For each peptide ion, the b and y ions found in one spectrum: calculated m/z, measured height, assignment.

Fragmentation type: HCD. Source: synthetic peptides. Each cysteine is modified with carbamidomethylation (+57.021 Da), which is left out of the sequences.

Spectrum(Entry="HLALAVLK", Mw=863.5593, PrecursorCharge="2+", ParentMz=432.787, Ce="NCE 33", moz=[727.508, 614.424, 605.377, 506.309, 435.271, 430.302, 359.265, 322.187, 260.197, 251.150, 147.113], rel=[0.216, 0.308, 0.580, 1.000, 0.262, 0.090, 0.143, 0.307, 0.480, 0.977, 0.948], annotation=["y7", "y6", "b6", "b5", "b4", "y4", "y3", "b3", "y2", "b2", "y1"])

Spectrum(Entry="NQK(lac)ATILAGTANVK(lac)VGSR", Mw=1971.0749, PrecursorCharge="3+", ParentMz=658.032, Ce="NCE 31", moz=[1141.621, 1131.612, 1070.584, 1060.575, 1003.553, 902.505, 899.489, 841.478, 831.468, 728.394, 717.425, 628.336, 622.852, 618.357, 535.796, 514.262, 485.272, 456.761, 443.225, 421.243, 418.241, 319.172, 308.158, 243.109, 175.119], rel=[0.020, 0.027, 0.019, 0.244, 0.046, 0.180, 0.556, 0.122, 0.149, 0.172, 0.107, 1.000, 0.026, 0.211, 0.013, 0.093, 0.146, 0.055, 0.130, 0.018, 0.369, 0.278, 0.047, 0.135, 0.449], annotation=["b11", "y11", "b10", "y10", "y9", "y8", "b17 2+", "b7", "y7", "b6", "y6", "b12 2+", "y12 2+", "y5", "b10 2+", "b4", "b9 2+", "b8 2+", "b3", "b7 2+", "y4", "y3", "b5 2+", "b2", "y1"])

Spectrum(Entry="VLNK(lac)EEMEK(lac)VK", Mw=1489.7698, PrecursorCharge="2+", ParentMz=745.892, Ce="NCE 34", moz=[1391.709, 1278.625, 1164.582, 964.466, 835.423, 706.380, 582.794, 575.340, 527.319, 446.297, 327.203, 246.181, 213.160, 147.113], rel=[0.086, 0.674, 0.489, 1.000, 0.682, 0.484, 0.131, 0.258, 0.102, 0.401, 0.197, 0.213, 0.522, 0.385], annotation=["y10", "y9", "y8", "y7", "y6", "y5", "y8 2+", "y4", "b4", "y3", "b3", "y2", "b2", "y1"])

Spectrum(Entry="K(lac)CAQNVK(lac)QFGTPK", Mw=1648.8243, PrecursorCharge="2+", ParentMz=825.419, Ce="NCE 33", moz=[1289.685, 1218.648, 1090.589, 976.546, 877.478, 677.362, 549.303, 402.235, 345.213, 244.166, 147.113], rel=[0.464, 0.182, 0.465, 0.245, 0.574, 0.235, 0.357, 0.217, 0.140, 1.000, 0.324], annotation=["y11", "y10", "y9", "y8", "y7", "y6", "y5", "y4", "y3", "y2", "y1"])

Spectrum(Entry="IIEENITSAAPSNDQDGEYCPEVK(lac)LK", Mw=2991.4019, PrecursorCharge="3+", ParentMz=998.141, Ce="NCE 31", moz=[1652.747, 1440.166, 1139.594, 1108.571, 1011.460, 971.504, 826.877, 785.477, 712.388, 688.424, 599.304, 559.381, 460.313, 356.218, 260.197, 227.175, 147.113], rel=[0.034, 0.077, 0.052, 0.009, 0.025, 0.122, 0.038, 1.000, 0.307, 0.037, 0.431, 0.184, 0.872, 0.088, 0.256, 0.065, 0.372], annotation=["y13", "y25 2+", "b11", "y8", "y17 2+", "b9", "y13 2+", "y6", "b6", "y5", "b5", "y4", "y3", "b3", "y2", "b2", "y1"])

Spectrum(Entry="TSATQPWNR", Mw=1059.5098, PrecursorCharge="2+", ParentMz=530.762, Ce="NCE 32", moz=[959.469, 872.437, 801.400, 772.362, 700.353, 572.294, 489.230, 480.238, 475.241, 361.172, 350.680, 289.162, 286.651, 260.124, 189.087, 175.119], rel=[0.036, 0.308, 0.464, 0.003, 0.164, 1.000, 0.013, 0.024, 0.026, 0.115, 0.031, 0.094, 0.029, 0.109, 0.221, 0.266], annotation=["y8", "y7", "y6", "b7", "y5", "y4", "b5", "y8 2+", "y3", "b4", "y5 2+", "y2", "y4 2+", "b3", "b2", "y1"])

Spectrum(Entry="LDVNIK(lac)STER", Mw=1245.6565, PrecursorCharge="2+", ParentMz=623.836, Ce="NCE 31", moz=[1133.580, 1018.553, 943.509, 919.484, 842.462, 805.441, 755.430, 692.357, 555.314, 509.780, 492.241, 472.258, 460.246, 442.230, 405.209, 403.224, 346.682, 328.187, 304.162, 229.118, 175.119], rel=[0.141, 0.220, 0.001, 0.656, 0.018, 0.415, 0.009, 1.000, 0.068, 0.084, 0.492, 0.038, 0.054, 0.222, 0.086, 0.079, 0.007, 0.147, 0.052, 0.490, 0.208], annotation=["y9", "y8", "b8", "y7", "b7", "y6", "b6", "y5", "b5", "y8 2+", "y4", "b8 2+", "y7 2+", "b4", "y3", "y6 2+", "y5 2+", "b3", "y2", "b2", "y1"])

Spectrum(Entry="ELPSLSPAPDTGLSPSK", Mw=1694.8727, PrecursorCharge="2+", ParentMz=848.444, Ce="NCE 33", moz=[1453.753, 1356.701, 1269.668, 1156.584, 1069.552, 972.500, 901.463, 727.380, 689.383, 627.335, 588.335, 540.303, 535.280, 451.235, 427.219, 418.230, 340.187, 331.198, 243.134, 234.145, 147.113], rel=[0.081, 0.077, 0.084, 0.517, 1.000, 0.108, 0.484, 0.061, 0.185, 0.027, 0.058, 0.022, 0.065, 0.025, 0.051, 0.162, 0.036, 0.188, 0.110, 0.040, 0.137], annotation=["y15", "y14", "y13", "y12", "y11", "y10", "y9", "y15 2+", "y7", "b6", "y6", "b5", "y11 2+", "y9 2+", "b4", "y4", "b3", "y3", "b2", "y2", "y1"])

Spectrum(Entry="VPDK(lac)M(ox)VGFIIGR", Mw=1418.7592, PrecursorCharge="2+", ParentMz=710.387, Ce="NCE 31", moz=[1320.698, 1223.645, 1188.633, 1108.618, 1075.549, 962.465, 908.502, 815.397, 761.467, 758.375, 662.398, 660.853, 659.307, 623.331, 612.326, 605.377, 512.271, 458.309, 345.224, 312.155, 232.140, 197.128, 175.119], rel=[0.029, 0.169, 0.012, 0.092, 0.033, 0.029, 0.223, 0.059, 0.473, 0.078, 0.700, 1.000, 0.157, 0.076, 0.054, 0.062, 0.251, 0.107, 0.343, 0.486, 0.525, 0.203, 0.823], annotation=["y11", "y10", "b10", "y9", "b9", "b8", "y8", "b7", "y7", "b6", "y6", "y11 2+", "b5", "b11 2+", "y10 2+", "y5", "b4", "y4", "y3", "b3", "y2", "b2", "y1"])